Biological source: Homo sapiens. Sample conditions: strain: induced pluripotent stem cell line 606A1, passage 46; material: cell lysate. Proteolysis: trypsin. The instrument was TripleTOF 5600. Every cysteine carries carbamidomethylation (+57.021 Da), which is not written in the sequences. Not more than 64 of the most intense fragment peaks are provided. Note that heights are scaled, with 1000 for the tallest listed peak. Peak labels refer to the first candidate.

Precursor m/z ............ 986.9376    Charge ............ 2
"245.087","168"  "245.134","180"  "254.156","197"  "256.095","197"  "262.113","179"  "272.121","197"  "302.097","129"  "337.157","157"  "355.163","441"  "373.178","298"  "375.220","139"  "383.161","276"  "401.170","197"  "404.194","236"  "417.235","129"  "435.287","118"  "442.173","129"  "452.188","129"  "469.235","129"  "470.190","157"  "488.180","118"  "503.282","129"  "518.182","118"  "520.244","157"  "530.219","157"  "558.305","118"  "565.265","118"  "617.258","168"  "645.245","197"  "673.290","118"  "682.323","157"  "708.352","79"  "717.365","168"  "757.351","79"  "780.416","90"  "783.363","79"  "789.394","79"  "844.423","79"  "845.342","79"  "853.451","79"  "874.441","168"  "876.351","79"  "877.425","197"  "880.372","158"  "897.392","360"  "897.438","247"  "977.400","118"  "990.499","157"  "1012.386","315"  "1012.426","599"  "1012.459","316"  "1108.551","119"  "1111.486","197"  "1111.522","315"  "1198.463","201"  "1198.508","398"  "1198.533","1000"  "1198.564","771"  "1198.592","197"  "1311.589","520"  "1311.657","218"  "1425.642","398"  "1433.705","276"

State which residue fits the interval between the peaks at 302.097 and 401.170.
That is a gap of 99.073, so it matches valine (V) (residue mass 99.068).

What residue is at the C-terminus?
It is arginine (R).

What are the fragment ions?
682.32 -> y5 | 897.44 -> y7 | 1012.46 -> y8 | 1111.52 -> y9 | 1198.56 -> y10 | 1311.66 -> y11 | 302.10 -> b3 | 401.17 -> b4 | 383.16 -> b4-H2O | 530.22 -> b5-H2O | 645.25 -> b6-NH3 | 757.35 -> b7-H2O | 373.18 -> a4

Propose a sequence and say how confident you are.
EDGVFNISVDNTCSLFR [99%]

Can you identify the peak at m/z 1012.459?
The signal at m/z 1012.459 is annotated y8: the last 8 residues (DNTCSLFR), charge 1+.